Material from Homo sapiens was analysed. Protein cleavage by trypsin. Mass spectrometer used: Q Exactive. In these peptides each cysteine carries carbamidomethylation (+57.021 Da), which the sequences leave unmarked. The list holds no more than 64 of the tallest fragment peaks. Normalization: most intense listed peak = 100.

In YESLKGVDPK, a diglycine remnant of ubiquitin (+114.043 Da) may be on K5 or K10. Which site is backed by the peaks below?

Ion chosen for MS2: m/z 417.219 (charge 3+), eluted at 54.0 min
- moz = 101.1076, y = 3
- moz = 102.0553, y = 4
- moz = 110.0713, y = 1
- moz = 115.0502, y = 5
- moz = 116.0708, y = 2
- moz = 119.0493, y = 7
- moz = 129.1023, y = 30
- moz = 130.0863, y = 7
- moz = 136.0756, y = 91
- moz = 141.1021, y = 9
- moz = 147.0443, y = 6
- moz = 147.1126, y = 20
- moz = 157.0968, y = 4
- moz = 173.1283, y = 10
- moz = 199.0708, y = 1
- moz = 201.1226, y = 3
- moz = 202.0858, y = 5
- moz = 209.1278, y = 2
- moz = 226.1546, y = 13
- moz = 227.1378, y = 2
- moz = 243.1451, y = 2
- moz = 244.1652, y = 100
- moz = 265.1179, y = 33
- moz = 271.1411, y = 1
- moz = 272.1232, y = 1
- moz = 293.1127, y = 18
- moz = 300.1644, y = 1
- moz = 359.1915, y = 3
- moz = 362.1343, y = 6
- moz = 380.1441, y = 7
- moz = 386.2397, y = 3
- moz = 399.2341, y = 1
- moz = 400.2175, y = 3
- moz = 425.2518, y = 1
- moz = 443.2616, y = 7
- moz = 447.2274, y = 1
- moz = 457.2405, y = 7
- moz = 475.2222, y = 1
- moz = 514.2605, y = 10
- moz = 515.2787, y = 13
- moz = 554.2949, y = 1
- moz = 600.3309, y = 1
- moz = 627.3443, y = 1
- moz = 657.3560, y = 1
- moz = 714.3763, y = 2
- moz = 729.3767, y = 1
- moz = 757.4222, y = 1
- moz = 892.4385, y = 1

It is K5, and not K10, that fits y1 at 147.1126, y2 at 244.1652 and y5 at 515.2787. The modification is placed on K5, which gives YESLK(gg)GVDPK.

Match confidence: 0.99
Interpreted peaks: 101.1076 is immonium K; 102.0553 is immonium E; 129.1023 is y1-H2O; 130.0863 is y1-NH3; 136.0756 is immonium Y; 147.1126 is y1; 157.0968 is GV internal; 173.1283 is SL-CO internal; 201.1226 is SL internal; 226.1546 is y2-H2O; 227.1378 is y2-NH3; 244.1652 is y2; 265.1179 is a2; 272.1232 is GVD internal; 293.1127 is b2; 300.1644 is K(gg)G internal; 359.1915 is y3; 362.1343 is b3-H2O; 380.1441 is b3; 399.2341 is K(gg)GV internal; 425.2518 is SLK(gg)-H2O internal; 443.2616 is SLK(gg) internal; 475.2222 is b4-H2O; 514.2605 is K(gg)GVD internal; 515.2787 is y5; 757.4222 is y6